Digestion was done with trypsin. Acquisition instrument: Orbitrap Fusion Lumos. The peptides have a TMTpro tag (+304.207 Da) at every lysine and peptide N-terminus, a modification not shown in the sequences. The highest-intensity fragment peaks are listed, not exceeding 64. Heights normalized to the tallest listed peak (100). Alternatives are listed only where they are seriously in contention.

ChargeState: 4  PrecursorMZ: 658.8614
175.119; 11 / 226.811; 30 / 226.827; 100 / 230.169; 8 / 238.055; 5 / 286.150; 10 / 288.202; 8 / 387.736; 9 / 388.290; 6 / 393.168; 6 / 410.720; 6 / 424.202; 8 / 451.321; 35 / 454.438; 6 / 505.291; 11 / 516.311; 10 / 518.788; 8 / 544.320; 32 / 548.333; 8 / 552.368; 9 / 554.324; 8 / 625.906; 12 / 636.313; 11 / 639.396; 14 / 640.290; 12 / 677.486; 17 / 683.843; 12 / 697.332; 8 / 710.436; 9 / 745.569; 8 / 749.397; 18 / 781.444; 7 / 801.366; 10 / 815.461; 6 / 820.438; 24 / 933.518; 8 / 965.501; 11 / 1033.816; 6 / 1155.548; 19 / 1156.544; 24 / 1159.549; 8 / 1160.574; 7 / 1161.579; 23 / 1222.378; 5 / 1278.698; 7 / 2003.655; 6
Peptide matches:
- ESDLALM[Oxidation]TNAGTEIGVASTK (confidence 0.90)
Modifications: oxidation on M7; Matched intensity: 20%; Backbone bonds with an ion: 8 of 19; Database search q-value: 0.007
Fragment annotation:
y1: 451.321
y2: 552.368
b3: 636.313
y3: 639.396
y4: 710.436
b4: 749.397
b5: 820.438
b6: 933.518